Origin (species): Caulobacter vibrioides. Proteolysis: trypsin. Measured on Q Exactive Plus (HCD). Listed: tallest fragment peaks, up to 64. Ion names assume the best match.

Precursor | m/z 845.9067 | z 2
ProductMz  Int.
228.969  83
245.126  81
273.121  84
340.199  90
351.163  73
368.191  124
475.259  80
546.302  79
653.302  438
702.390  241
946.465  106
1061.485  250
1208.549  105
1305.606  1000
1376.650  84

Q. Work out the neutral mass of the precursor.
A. From (m/z − 1.00728) × 2 we get 1689.799 Da.

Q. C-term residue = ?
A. Arginine, i.e. R.

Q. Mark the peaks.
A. 475.26 is y4, 546.30 is y5, 702.39 is y7, 946.47 is y9, 1061.49 is y10, 1208.55 is y11, 1305.61 is y12, 653.30 is y12++, 1376.65 is y13, 368.19 is b5-H2O, 245.13 is int PF

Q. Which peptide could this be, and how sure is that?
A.
* GLGSAPFDDEGVATQAR (confidence 99%)